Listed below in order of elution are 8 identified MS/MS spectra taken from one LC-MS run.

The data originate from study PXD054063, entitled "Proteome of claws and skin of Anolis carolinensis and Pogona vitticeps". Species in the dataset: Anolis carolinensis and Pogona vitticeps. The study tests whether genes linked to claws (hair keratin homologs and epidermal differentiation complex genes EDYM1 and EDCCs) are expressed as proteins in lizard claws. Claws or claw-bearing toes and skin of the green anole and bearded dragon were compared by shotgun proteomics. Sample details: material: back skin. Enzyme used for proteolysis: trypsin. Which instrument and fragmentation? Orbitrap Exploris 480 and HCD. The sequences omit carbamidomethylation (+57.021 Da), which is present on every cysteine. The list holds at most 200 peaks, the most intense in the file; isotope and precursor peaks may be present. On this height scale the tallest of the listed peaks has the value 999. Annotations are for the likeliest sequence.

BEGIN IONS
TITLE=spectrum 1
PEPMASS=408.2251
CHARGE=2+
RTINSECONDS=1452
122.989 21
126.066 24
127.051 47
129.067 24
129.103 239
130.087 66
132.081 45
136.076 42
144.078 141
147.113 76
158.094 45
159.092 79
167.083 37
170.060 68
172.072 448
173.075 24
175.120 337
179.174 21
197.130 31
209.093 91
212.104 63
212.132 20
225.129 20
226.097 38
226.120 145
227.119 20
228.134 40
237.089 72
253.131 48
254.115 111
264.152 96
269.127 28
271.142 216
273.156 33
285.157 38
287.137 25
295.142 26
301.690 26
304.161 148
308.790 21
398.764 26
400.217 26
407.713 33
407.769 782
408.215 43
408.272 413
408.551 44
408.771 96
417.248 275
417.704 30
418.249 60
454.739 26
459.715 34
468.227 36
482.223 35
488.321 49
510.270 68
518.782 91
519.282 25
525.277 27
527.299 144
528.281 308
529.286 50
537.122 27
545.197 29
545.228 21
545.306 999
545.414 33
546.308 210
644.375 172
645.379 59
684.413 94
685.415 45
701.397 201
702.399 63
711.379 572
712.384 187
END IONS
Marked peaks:
- 175.120: y1
- 304.161: y2
- 417.248: y3
- 545.306: y4
- 273.156: y4^2+
- 644.375: y5
- 701.397: y6
- 172.072: b2
- 271.142: b3
- 158.094: y1-NH3
- 287.137: y2-NH3
- 400.217: y3-NH3
- 527.299: y4-H2O
- 528.281: y4-NH3
- 264.152: y4-H2O^2+
- 253.131: b3-H2O
- 254.115: b3-NH3
- 144.078: a2
- 228.134: internal-VQ
- 285.157: internal-GVQ
- 173.075: b2 iso1
- 418.249: y3 iso1
- 529.286: y4-NH3 iso1
- 546.308: y4 iso1
- 645.379: y5 iso1
- 702.399: y6 iso1
Call: NGVQIER 0.99

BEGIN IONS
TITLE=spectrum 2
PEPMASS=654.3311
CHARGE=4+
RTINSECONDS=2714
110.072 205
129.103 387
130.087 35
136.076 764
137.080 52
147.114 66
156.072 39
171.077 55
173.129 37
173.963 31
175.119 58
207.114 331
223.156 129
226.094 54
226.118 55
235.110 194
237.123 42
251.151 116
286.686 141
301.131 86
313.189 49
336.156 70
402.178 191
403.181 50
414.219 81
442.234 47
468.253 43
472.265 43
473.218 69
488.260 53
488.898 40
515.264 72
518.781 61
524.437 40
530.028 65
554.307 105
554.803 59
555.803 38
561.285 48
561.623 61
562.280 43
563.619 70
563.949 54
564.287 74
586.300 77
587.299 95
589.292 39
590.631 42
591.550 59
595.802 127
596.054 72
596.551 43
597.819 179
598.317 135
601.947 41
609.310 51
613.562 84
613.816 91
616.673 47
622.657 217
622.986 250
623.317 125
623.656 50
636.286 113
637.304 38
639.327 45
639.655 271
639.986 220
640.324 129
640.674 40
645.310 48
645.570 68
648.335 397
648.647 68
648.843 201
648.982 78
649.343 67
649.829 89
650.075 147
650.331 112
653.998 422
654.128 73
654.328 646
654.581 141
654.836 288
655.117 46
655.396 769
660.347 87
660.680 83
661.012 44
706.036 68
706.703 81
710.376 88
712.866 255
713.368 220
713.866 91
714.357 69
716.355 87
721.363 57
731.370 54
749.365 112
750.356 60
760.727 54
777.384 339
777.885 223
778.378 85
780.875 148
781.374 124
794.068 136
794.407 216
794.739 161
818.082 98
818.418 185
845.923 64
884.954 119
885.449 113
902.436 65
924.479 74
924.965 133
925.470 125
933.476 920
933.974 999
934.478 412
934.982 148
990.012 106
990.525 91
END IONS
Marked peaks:
- 175.119: y1
- 286.686: y4^2+
- 468.253: y7^2+
- 518.781: y8^2+
- 554.307: y9^2+
- 597.819: y10^2+
- 648.335: y11^2+
- 712.866: y12^2+
- 777.384: y13^2+
- 561.285: y14^3+
- 884.954: y15^2+
- 933.476: y16^2+
- 622.657: y16^3+
- 990.012: y17^2+
- 660.347: y17^3+
- 706.036: y18^3+
- 794.068: y20^3+
- 613.562: y21^4+
- 235.110: b2
- 336.156: b3
- 636.286: b5
- 749.365: b6
- 595.802: b10^2+
- 589.292: y10-NH3^2+
- 639.327: y11-H2O^2+
- 924.479: y16-H2O^2+
- 924.965: y16-NH3^2+
- 780.875: b14-H2O^2+
- 207.114: a2
- 649.829: precursor-H2O^4+
- 650.075: precursor-NH3^4+
- 654.328: precursor^4+
- 223.156: internal-HI-CO
- 251.151: internal-HI
- 301.131: internal-YH
- 313.189: internal-PSK
- 402.178: internal-TYH
- 414.219: internal-YHI
- 442.234: internal-PSKE
- 473.218: internal-ATYH
- 515.264: internal-TYHI
- 110.072: Imm-H
- 136.076: Imm-Y
- 137.080: Imm-Y iso1
- 403.181: internal-TYH iso1
- 561.623: y14^3+ iso1
- 598.317: y10^2+ iso1
- 613.816: y21^4+ iso1
- 622.986: y16^3+ iso1
- 623.317: y16^3+ iso2
- 623.656: y16^3+ iso3
- 648.843: y11^2+ iso1
- 649.343: y11^2+ iso2
- 650.331: precursor-NH3^4+ iso1
- 654.581: precursor^4+ iso1
- 654.836: precursor^4+ iso2
- 660.680: y17^3+ iso1
- 661.012: y17^3+ iso2
- 713.368: y12^2+ iso1
- 713.866: y12^2+ iso2
- 777.885: y13^2+ iso1
- 781.374: b14-H2O^2+ iso1
- 794.407: y20^3+ iso1
- 794.739: y20^3+ iso2
- 885.449: y15^2+ iso1
- 925.470: y16-NH3^2+ iso1
- 933.974: y16^2+ iso1
- 934.478: y16^2+ iso2
- 934.982: y16^2+ iso3
Call: YATYHIPSKEETSATYAELRQR 0.99

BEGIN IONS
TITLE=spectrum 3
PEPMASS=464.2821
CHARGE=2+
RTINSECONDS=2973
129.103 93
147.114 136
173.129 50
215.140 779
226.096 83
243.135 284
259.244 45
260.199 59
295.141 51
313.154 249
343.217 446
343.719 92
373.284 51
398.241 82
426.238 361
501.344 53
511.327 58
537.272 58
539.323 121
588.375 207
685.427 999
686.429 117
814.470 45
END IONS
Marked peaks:
- 147.114: y1
- 260.199: y2
- 373.284: y3
- 501.344: y4
- 588.375: y5
- 685.427: y6
- 343.217: y6^2+
- 814.470: y7
- 243.135: b2
- 129.103: y1-H2O
- 537.272: b5-H2O
- 215.140: a2
- 295.141: internal-PSQ-H2O
- 313.154: internal-PSQ
- 426.238: internal-PSQL
- 539.323: internal-PSQLI
- 343.719: y6^2+ iso1
- 686.429: y6 iso1
Call: LEPSQLIK 0.99

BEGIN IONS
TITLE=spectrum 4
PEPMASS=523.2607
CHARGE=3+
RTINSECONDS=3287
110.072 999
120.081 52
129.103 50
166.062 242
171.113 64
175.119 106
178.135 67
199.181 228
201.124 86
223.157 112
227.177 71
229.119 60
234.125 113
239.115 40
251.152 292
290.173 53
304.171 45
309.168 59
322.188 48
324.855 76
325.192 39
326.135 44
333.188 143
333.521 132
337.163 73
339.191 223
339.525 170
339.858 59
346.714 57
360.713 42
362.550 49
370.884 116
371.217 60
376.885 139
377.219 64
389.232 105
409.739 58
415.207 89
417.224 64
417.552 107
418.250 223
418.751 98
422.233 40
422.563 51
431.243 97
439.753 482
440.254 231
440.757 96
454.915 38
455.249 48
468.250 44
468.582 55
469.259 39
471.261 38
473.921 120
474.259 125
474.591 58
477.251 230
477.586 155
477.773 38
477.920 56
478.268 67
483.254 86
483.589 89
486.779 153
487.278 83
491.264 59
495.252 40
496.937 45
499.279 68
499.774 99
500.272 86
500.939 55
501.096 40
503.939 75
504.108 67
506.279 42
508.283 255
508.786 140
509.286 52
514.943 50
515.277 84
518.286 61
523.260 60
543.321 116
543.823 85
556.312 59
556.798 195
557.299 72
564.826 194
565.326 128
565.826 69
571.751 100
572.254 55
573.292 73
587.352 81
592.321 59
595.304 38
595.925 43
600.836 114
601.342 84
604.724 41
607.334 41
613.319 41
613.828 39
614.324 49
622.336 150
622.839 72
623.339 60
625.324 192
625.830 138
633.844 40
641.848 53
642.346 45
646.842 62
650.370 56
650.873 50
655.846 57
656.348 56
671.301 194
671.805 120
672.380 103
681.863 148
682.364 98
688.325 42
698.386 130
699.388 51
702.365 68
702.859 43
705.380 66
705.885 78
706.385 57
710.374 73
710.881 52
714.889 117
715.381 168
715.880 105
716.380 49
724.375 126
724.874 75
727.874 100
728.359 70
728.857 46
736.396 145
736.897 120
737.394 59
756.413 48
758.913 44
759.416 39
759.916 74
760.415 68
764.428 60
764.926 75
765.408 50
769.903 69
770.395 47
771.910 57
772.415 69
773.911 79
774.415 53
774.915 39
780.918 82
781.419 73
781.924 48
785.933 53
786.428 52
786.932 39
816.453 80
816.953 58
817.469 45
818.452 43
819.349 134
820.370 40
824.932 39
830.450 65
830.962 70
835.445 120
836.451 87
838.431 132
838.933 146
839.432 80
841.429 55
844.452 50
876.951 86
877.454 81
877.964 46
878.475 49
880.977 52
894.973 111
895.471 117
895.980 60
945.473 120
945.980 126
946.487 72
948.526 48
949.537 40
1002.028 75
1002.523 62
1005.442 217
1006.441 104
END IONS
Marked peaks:
- 175.119: y1
- 322.188: y2
- 573.292: y4
- 688.325: y5
- 819.349: y6
- 1005.442: y7
- 571.751: y8^2+
- 671.301: y11^2+
- 227.177: b2
- 199.181: a2
- 523.260: precursor^3+
- 110.072: Imm-H
- 120.081: Imm-F
- 572.254: y8^2+ iso1
- 671.805: y11^2+ iso1
- 1006.441: y7 iso1
Call: LLAGAHWMDNHFR 0.99

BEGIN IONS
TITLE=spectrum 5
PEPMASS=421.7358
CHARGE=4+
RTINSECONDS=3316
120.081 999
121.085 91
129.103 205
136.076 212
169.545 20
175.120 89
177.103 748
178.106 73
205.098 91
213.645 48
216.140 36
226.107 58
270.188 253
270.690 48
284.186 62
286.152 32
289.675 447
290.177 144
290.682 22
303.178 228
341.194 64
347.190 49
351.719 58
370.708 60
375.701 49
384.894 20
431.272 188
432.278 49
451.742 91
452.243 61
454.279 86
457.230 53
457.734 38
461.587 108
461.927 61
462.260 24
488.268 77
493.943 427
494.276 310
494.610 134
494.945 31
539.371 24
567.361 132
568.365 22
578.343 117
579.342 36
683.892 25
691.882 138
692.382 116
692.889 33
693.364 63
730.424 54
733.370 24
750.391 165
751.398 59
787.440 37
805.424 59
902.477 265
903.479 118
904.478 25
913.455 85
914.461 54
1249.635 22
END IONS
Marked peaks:
- 175.120: y1
- 303.178: y2
- 431.272: y3
- 216.140: y3^2+
- 578.343: y4
- 289.675: y4^2+
- 693.364: y5
- 347.190: y5^2+
- 750.391: y6
- 375.701: y6^2+
- 913.455: y7
- 457.230: y7^2+
- 691.882: y11^2+
- 461.587: y11^3+
- 493.943: y12^3+
- 370.708: y12^4+
- 205.098: b2
- 286.152: y2-NH3
- 733.370: y6-NH3
- 805.424: y13-NH3^2+
- 177.103: a2
- 341.194: internal-PSR
- 454.279: internal-PSRI
- 567.361: internal-PSRII
- 730.424: internal-PSRIIY
- 120.081: Imm-F
- 136.076: Imm-Y
- 121.085: Imm-F iso1
- 178.106: a2 iso1
- 290.177: y4^2+ iso1
- 290.682: y4^2+ iso2
- 432.278: y3 iso1
- 457.734: y7^2+ iso1
- 494.276: y12^3+ iso1
- 494.610: y12^3+ iso2
- 494.945: y12^3+ iso3
- 568.365: internal-PSRII iso1
- 579.342: y4 iso1
- 692.382: y11^2+ iso1
- 692.889: y11^2+ iso2
- 751.398: y6 iso1
- 914.461: y7 iso1
Call: GFPSRIIYGDFKQR 0.90

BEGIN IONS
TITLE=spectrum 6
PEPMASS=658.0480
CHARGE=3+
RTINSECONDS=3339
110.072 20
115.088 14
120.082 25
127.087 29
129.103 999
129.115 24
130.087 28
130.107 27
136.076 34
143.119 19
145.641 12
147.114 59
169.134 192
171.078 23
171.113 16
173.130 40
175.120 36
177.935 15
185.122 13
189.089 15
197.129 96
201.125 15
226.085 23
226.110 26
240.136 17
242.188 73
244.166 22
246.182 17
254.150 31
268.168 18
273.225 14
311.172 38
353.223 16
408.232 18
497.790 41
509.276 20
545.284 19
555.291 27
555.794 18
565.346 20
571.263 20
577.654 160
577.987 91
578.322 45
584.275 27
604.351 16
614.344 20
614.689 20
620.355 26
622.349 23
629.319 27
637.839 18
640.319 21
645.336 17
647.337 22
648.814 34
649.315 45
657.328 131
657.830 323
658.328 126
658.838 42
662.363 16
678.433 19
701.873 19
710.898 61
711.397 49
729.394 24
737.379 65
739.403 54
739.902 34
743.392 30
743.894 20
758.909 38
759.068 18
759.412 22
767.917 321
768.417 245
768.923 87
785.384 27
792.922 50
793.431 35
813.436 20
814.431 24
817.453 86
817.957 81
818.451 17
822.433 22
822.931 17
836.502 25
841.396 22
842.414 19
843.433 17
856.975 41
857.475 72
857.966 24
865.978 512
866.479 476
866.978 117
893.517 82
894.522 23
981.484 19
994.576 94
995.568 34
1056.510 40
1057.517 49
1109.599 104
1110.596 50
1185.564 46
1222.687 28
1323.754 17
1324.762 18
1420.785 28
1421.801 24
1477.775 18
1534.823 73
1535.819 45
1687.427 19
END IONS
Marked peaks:
- 147.114: y1
- 246.182: y2
- 565.346: y4
- 678.433: y5
- 836.502: y7
- 893.517: y8
- 994.576: y9
- 497.790: y9^2+
- 1109.599: y10
- 1222.687: y11
- 1323.754: y12
- 662.363: y12^2+
- 1420.785: y13
- 710.898: y13^2+
- 739.403: y14^2+
- 1534.823: y15
- 767.917: y15^2+
- 817.453: y16^2+
- 865.978: y17^2+
- 577.654: y17^3+
- 620.355: y18^3+
- 242.188: b2
- 129.103: y1-H2O
- 130.087: y1-NH3
- 758.909: y15-H2O^2+
- 856.975: y17-H2O^2+
- 857.475: y17-NH3^2+
- 268.168: b6-NH3^2+
- 169.134: internal-PV-CO
- 197.129: internal-PV
- 254.150: internal-PVG
- 311.172: internal-PVGG
- 509.276: internal-PVGGPT
- 129.115: Imm-R
- 136.076: Imm-Y
- 130.107: y1-H2O iso1
- 577.987: y17^3+ iso1
- 578.322: y17^3+ iso2
- 711.397: y13^2+ iso1
- 739.902: y14^2+ iso1
- 759.412: y15-H2O^2+ iso1
- 768.417: y15^2+ iso1
- 768.923: y15^2+ iso2
- 817.957: y16^2+ iso1
- 818.451: y16^2+ iso2
- 866.479: y17^2+ iso1
- 866.978: y17^2+ iso2
- 894.522: y8 iso1
- 1110.596: y10 iso1
- 1324.762: y12 iso1
- 1535.819: y15 iso1
Call: IKPVGGPTLDTGSALRYVK 0.99

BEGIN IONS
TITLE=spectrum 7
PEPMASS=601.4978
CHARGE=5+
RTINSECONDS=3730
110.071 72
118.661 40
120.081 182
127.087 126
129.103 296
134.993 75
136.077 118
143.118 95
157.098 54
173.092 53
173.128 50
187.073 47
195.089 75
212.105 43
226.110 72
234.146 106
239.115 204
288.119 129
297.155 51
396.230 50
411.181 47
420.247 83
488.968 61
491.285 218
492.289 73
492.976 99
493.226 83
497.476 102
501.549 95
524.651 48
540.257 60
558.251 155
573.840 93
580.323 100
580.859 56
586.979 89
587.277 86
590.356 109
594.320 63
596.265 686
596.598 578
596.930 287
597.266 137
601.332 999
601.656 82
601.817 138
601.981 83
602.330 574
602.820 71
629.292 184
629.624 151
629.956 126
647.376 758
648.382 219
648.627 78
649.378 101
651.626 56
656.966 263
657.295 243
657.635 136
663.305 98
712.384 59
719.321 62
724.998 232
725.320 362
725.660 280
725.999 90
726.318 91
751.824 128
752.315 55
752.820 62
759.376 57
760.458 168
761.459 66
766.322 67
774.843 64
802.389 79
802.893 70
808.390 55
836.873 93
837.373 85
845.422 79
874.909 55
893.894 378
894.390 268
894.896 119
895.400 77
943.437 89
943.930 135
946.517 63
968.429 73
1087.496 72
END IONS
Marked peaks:
- 234.146: y2
- 420.247: y4
- 491.285: y5
- 590.356: y6
- 647.376: y7
- 760.458: y8
- 946.517: y10
- 239.115: b2
- 411.181: b11^3+
- 751.824: b14^2+
- 501.549: b14^3+
- 836.873: b16^2+
- 558.251: b16^3+
- 893.894: b17^2+
- 596.265: b17^3+
- 943.437: b18^2+
- 629.292: b18^3+
- 724.998: b21^3+
- 129.103: y1-H2O
- 157.098: internal-VG
- 173.092: internal-TA
- 187.073: internal-AD
- 195.089: internal-HG
- 212.105: internal-GGP
- 288.119: internal-TAD
- 110.071: Imm-H
- 492.289: y5 iso1
- 596.598: b17^3+ iso1
- 596.930: b17^3+ iso2
- 597.266: b17^3+ iso3
- 629.624: b18^3+ iso1
- 629.956: b18^3+ iso2
- 648.382: y7 iso1
- 761.459: y8 iso1
- 837.373: b16^2+ iso1
- 894.390: b17^2+ iso1
- 894.896: b17^2+ iso2
- 895.400: b17^2+ iso3
Call: THGGPDDEERHVGDLGNVTADALGVASVSK 0.90

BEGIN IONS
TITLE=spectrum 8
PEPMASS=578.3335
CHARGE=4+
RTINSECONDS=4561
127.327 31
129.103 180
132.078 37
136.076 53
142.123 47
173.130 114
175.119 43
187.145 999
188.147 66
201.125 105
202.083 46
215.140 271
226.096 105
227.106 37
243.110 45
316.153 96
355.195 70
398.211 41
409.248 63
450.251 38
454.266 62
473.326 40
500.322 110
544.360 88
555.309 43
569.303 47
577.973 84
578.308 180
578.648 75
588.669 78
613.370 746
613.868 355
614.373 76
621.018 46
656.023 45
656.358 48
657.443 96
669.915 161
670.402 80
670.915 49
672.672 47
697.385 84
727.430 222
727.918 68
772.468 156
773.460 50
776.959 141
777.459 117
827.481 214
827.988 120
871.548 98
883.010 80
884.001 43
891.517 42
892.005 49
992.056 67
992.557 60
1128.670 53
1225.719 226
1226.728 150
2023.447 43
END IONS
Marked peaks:
- 175.119: y1
- 473.326: y4
- 544.360: y5
- 657.443: y6
- 772.468: y7
- 871.548: y8
- 500.322: y9^2+
- 1128.670: y10
- 1225.719: y11
- 613.370: y11^2+
- 409.248: y11^3+
- 669.915: y12^2+
- 727.430: y13^2+
- 776.959: y14^2+
- 827.481: y15^2+
- 891.517: y16^2+
- 992.056: y18^2+
- 215.140: b2
- 884.001: b16^2+
- 883.010: y16-NH3^2+
- 187.145: a2
- 173.130: internal-LS-CO
- 201.125: internal-LS
- 202.083: internal-SN
- 227.106: internal-PE
- 243.110: internal-NQ
- 316.153: internal-TVD
- 454.266: internal-PEKV
- 188.147: a2 iso1
- 613.868: y11^2+ iso1
- 614.373: y11^2+ iso2
- 777.459: y14^2+ iso1
- 827.988: y15^2+ iso1
- 992.557: y18^2+ iso1
- 1226.728: y11 iso1
Call: TILSNQTVDIPEKVDIALKGR 0.99